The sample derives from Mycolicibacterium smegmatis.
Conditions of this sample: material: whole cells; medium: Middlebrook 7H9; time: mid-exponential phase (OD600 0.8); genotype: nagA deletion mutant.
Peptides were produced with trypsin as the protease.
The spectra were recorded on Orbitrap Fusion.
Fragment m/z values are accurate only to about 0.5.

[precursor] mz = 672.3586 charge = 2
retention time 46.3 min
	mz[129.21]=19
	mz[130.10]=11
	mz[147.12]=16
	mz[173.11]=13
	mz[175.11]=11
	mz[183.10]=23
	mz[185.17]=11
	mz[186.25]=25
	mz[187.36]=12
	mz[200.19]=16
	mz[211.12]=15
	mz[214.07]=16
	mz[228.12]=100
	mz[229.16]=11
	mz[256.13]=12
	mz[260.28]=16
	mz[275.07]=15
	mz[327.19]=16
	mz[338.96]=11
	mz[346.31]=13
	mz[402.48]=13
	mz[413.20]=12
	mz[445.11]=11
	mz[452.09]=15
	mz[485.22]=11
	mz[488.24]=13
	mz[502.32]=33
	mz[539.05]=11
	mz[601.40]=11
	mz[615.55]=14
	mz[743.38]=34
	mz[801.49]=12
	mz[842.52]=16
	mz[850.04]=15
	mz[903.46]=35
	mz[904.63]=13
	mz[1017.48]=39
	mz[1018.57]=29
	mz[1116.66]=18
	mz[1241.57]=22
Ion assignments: y1 147.12 | y2 260.28 | y5 502.32 | y8 743.38 | y9 903.46 | y10 1017.48 | y11 1116.66 | b2 228.12 | b3 327.19 | b5 601.40 | b8 842.52 | y5-NH3 485.22 | b2-NH3 211.12 | a2 200.19 | a4 413.20 | y9 isotope 904.63 | y10 isotope 1018.57
Top candidate: INVNC(cam)AGIGNAIK
ID confidence: 99%
Formula: C56H98N18O18S; Calculated monoisotopic mass: 1342.7027 Da; Precursor mass error: -0.1 ppm; Explained intensity: 57%; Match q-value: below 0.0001; Protein: Short-chain dehydrogenase/reductase SDR (MSMEI_5049, I7FRR6); Organism: Mycolicibacterium smegmatis; Precursor neutral mass: 1342.703 Da; Residues the ladder does not order: I1-N2, A6-I8, G9-A11